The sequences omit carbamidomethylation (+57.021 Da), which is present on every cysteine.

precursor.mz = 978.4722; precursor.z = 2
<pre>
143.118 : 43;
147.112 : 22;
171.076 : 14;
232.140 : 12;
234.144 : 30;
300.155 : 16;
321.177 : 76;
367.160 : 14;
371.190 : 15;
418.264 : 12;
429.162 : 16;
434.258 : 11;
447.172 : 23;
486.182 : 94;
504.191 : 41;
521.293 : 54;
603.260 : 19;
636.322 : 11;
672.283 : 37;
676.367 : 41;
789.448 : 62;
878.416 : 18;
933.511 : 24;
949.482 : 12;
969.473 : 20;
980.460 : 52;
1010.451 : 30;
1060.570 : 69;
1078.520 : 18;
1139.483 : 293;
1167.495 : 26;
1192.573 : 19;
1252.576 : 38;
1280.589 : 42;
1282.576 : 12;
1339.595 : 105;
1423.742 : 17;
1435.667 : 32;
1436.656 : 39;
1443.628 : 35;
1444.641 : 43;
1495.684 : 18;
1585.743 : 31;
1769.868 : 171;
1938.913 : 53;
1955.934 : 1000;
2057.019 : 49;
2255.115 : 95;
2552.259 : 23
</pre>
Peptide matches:
#1 ADLAK(me)YICENQDSISSK (highly likely, 90%)
PTMs: methylation on K5
Molecular formula: C82H134N22O31S
Mass error: -0.4 ppm
Backbone bonds with an ion: 15 of 16
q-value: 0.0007
Taxon: Homo sapiens
Fragment annotation: 147.112 y1, 234.144 y2, 321.177 y3, 434.258 y4, 521.293 y5, 636.322 y6, 878.416 y8, 1167.495 y10, 1280.589 y11, 1443.628 y12, 1585.743 y13, 1769.868 y15, 300.155 b3, 371.190 b4, 676.367 b6, 789.448 b7, 949.482 b8, 1078.520 b9, 1192.573 b10, 1435.667 b12, 969.473 prec-H2O++, 1955.934 prec, 1444.641 y12 13C

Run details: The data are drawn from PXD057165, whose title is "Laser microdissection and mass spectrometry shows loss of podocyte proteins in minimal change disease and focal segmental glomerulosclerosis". Source organism: Homo sapiens. FFPE kidney sections on PEN slides, deparaffinized; glomeruli laser-microdissected; proteins extracted by heating at 98°C in Tris/zwittergent, reduced with TCEP, alkylated with iodoacetamide, digested with trypsin/LysC; label-free LC-MS/MS on Q Exactive. The digesting enzyme was trypsin. Data were collected on Q Exactive.